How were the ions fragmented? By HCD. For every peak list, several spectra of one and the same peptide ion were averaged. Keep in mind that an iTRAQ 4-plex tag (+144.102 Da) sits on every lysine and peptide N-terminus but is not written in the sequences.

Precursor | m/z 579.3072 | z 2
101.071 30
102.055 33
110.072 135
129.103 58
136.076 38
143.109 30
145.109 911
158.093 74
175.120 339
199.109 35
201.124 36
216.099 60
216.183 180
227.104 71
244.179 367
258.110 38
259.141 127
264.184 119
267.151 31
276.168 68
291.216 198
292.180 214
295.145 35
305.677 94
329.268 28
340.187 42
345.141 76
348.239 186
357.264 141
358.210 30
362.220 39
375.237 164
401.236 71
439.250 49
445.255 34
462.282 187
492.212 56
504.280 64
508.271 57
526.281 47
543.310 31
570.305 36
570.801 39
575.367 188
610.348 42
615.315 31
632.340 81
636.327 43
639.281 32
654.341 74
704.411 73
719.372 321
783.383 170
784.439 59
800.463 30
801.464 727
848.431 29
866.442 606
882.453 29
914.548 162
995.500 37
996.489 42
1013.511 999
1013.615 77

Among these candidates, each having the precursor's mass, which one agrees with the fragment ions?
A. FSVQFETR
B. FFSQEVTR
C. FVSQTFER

Choice B (FFSQEVTR).

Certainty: 99%
Peak identities: 145.109 intact tag; 866.442 y7; 175.120 y1; 719.372 y6; 292.180 b1; 783.383 b5; 375.237 y3; 259.141 y2-NH3; 264.184 a1; 632.340 y5; 345.141 int SQE; 654.341 b4; 158.093 y1-NH3; 276.168 y2; 504.280 y4; 508.271 b3-H2O; 492.212 int FSQE; 439.250 b2; 526.281 b3; 636.327 b4-H2O; 570.801 prec-NH3²⁺; 570.305 prec-H2O²⁺; 102.055 immonium E; 615.315 y5-NH3; 101.071 immonium Q; 358.210 y3-NH3; 882.453 b6; 848.431 y7-H2O